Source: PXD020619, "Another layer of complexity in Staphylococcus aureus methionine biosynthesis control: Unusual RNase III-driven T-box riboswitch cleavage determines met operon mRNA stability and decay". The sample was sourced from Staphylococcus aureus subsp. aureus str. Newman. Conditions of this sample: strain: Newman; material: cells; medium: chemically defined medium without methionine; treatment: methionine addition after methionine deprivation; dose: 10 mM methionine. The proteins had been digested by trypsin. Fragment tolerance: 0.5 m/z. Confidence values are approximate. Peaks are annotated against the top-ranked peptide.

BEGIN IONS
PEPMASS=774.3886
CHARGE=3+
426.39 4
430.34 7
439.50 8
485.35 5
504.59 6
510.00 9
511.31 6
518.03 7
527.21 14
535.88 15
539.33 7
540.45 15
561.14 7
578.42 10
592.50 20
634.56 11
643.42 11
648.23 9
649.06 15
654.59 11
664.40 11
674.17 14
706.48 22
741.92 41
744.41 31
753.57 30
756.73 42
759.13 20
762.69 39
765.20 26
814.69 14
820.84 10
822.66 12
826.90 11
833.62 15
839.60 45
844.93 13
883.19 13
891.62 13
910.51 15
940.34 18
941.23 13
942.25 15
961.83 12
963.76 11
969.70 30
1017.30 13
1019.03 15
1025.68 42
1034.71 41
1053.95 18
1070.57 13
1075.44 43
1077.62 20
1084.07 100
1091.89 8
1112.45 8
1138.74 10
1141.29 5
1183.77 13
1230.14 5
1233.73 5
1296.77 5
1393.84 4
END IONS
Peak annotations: 439.50 = y5, 540.45 = y6 +T, 654.59 = y7 +N, 839.60 = y9 +AN, 910.51 = y10 +A, 1025.68 = y11 +D, 1138.74 = y12 +L, 643.42 = b5, 1070.57 = b9, 535.88 = b9 2+, 1183.77 = b10 +I, 592.50 = b10 2+, 1296.77 = b11 +L, 649.06 = b11 2+, 706.48 = b12 2+ +D, 741.92 = b13 2+ +A, 891.62 = b16 2+ +ANN, 942.25 = b17 2+ +T, 1034.71 = b20 2+ +GGA, 1084.07 = b21 2+ +V, 504.59 = y11-H2O 2+, 561.14 = y12-H2O 2+, 1233.73 = y13-H2O, 1393.84 = b12-H2O, 961.83 = b18-H2O 2+
Top candidate: TMEDR(+10)LANEILDAANNTGGAVK(+8)
Posterior probability: 0.99
Mods: a heavy SILAC label on R5 and a heavy SILAC label on K22; Chemical formula: C82[13C]12H159N23[15N]6O36S; Precursor mass error: -0.4 ppm; Intensity explained: 46%; Cleavages seen: 11 of 21; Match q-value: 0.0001; Protein match: Small ribosomal subunit protein uS7 (rpsG, A6QEJ8); Organism: Staphylococcus aureus; Order not shown by the fragments: T1-R5, L6-E9, A14-N15, G18-A20